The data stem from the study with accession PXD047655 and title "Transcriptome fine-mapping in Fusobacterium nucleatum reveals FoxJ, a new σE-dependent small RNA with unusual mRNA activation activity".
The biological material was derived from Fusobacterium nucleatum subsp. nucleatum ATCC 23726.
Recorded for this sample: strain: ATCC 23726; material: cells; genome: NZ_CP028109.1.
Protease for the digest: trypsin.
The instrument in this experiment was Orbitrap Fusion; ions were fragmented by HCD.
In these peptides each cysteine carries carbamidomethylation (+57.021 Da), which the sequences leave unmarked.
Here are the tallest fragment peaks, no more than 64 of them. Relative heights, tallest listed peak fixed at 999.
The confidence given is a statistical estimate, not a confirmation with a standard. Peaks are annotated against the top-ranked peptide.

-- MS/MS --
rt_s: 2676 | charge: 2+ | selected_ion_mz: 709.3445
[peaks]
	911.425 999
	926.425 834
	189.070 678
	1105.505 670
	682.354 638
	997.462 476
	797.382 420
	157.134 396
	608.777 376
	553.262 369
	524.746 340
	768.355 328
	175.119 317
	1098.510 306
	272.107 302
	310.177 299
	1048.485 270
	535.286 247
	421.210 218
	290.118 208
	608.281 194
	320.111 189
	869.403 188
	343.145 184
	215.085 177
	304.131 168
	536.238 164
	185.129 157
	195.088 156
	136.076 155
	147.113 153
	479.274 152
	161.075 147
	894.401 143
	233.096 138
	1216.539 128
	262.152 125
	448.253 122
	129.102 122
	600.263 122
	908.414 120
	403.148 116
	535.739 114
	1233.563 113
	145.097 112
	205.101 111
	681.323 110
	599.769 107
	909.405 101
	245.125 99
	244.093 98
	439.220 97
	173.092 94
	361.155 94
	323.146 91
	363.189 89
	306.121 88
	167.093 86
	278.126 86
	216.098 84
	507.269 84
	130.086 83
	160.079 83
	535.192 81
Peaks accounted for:
157.134 → a2
167.093 → internal-GH-CO
175.119 → y1
185.129 → b2
195.088 → internal-GH
245.125 → y2-NH3
262.152 → y2
323.146 → internal-QGH
421.210 → internal-FSSV
448.253 → y4
479.274 → a5
507.269 → b5
524.746 → y9++
535.286 → y5
553.262 → y10++
608.281 → y11-H2O++
608.777 → y11-NH3++
682.354 → y6
797.382 → y7
894.401 → y8-NH3
911.425 → y8
1048.485 → y9
1105.505 → y10
1216.539 → y11-NH3
1233.563 → y11
Interpretation: ALQGHNDFSSVSR
Estimated confidence: 99%
Modified residues: none
Chemical formula: C59H92N20O21
Calculated monoisotopic mass: 1416.6746 Da
Error: -0.1 ppm
Explained intensity: 49%
Bonds covered: 10 of 12
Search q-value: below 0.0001
Protein: Autotransporter beta-domain protein (HMPREF0397_1159, D5RD74)
Observed mass: 1416.674 Da
Order taken from the database: A1-L2, S10-V11
Looks chimeric with: MGMTAGTSQNEYK, 2+, precursor 709.31. Ions: y1 147.113, b2 189.070, y2 310.177, b3 320.111, y3 439.220, y5 681.323, y6 768.355, y7 869.403, y8 926.425, y9 997.462, y10 1098.510